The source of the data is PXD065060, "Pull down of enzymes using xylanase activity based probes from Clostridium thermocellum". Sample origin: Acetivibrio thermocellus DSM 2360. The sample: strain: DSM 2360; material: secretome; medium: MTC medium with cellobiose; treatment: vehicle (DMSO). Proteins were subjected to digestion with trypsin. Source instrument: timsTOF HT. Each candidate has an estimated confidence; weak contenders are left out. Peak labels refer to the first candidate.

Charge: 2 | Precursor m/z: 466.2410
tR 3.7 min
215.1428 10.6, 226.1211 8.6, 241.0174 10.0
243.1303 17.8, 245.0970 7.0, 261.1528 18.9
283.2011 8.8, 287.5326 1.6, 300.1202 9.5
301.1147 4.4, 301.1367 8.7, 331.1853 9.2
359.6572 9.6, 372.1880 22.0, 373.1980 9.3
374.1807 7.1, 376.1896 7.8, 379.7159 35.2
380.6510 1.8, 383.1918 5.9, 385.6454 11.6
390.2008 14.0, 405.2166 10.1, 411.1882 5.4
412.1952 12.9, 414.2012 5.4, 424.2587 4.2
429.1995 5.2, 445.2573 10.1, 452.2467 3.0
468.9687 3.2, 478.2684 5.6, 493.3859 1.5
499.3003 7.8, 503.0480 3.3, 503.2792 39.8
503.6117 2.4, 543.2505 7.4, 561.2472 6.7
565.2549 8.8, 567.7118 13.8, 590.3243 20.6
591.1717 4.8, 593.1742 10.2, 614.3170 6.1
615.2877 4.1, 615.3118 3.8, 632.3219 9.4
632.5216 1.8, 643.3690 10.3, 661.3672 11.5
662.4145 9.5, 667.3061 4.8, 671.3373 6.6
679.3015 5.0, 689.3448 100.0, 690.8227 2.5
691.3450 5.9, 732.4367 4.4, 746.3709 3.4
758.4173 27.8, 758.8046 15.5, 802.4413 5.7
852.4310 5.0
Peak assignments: nothing assigned
Peptide: no confident match